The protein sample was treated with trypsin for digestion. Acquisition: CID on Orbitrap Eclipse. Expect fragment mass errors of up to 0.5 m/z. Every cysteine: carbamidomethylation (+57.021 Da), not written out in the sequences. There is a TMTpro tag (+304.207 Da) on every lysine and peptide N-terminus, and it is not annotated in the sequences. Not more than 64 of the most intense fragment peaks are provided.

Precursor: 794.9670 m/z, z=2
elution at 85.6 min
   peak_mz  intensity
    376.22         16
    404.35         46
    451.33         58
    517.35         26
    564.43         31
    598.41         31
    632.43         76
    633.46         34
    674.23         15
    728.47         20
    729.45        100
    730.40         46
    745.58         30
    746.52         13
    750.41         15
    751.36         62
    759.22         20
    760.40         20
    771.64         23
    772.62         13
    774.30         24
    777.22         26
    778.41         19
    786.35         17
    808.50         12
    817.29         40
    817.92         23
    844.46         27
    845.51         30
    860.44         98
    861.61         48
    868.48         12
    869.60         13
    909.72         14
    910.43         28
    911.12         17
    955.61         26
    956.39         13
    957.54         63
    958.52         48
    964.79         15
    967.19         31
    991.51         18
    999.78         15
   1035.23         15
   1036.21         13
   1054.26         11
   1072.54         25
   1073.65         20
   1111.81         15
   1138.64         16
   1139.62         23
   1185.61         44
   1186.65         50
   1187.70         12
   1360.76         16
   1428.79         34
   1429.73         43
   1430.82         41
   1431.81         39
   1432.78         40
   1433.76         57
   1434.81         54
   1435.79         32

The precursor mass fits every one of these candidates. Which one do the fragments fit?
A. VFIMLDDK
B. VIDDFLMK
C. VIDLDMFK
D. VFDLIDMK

It is C, VIDLDMFK. b and y ions that find a matching peak: 4 for A, 8 for B, 14 for C and 4 for D.

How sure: confident, 99%
Annotation:
m/z 376.22: a1
m/z 404.35: b1
m/z 451.33: y1
m/z 517.35: b2
m/z 598.41: y2
m/z 632.43: b3
m/z 633.46: b3 M+1
m/z 729.45: y3
m/z 730.40: y3 M+1
m/z 745.58: b4
m/z 746.52: b4 M+1
m/z 844.46: y4
m/z 860.44: b5
m/z 861.61: b5 M+1
m/z 957.54: y5
m/z 958.52: y5 M+1
m/z 991.51: b6
m/z 1072.54: y6
m/z 1073.65: y6 M+1
m/z 1138.64: b7
m/z 1185.61: y7